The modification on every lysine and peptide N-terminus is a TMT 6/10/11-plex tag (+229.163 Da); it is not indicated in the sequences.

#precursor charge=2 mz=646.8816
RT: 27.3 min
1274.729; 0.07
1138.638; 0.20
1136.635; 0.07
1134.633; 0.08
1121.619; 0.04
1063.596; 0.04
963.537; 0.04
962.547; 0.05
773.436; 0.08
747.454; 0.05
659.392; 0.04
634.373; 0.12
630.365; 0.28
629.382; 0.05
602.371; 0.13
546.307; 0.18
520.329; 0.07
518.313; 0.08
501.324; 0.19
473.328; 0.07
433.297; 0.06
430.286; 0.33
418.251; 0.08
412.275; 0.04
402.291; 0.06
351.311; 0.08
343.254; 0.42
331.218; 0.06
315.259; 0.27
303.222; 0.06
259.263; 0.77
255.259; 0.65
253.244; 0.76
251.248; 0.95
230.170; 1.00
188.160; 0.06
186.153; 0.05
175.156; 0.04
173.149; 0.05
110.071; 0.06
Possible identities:
* TSQLNSGK: very likely
Modifications: only the fixed ones | Molecular formula: C49[13C]8H99N13[15N]2O18 | Theoretical neutral mass: 1291.7502 Da | Mass error: -1.2 ppm | Cleavages seen: 6 of 7 | Neutral mass: 1291.749 Da
Fragment matches: 230.17: intact tag | 303.22: a1 | 331.22: b1 | 418.25: b2 | 433.30: y2 | 518.31: a3 | 520.33: y3 | 546.31: b3 | 634.37: y4 | 659.39: b4 | 747.45: y5 | 773.44: b5 | 962.55: y7

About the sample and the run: Origin (species): Lathyrus oleraceus subsp. oleraceus. Experimental condition: material: seed protein isolate. Proteins were digested with trypsin. The instrument used was Q Exactive.